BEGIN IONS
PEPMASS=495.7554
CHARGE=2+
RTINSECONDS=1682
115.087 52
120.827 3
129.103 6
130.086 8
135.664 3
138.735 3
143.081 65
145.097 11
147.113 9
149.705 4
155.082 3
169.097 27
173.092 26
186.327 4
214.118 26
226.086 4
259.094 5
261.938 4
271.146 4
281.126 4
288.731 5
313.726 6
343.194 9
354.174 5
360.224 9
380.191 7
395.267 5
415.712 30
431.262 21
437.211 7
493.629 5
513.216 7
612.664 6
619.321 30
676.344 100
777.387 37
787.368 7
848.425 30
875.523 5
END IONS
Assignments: 147.113 = y1 +K, 360.224 = y3 +NV, 431.262 = y4 +A, 619.321 = y6 +GM, 676.344 = y7 +G, 777.387 = y8 +T, 848.425 = y9 +A, 143.081 = b2 +AA, 214.118 = b3 +A, 129.103 = y1-H2O, 130.086 = y1-NH3, 343.194 = y3-NH3, 380.191 = y8-H2O++, 415.712 = y9-H2O++, 354.174 = b5-H2O, 115.087 = a2, 145.097 = internal AT-CO, 155.082 = internal AT-H2O, 173.092 = internal AT
Sequence: AAATGGMANVK
Probability: 99%
PTMs: none
Calculated mass: 989.4964 Da
Error: -0.2 ppm
Matched intensity: 81%
Organism: Homo sapiens
Residues the ladder does not order: G6-M7, N9-V10

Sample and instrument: Sample species: Homo sapiens. Fragmentation was carried out by HCD.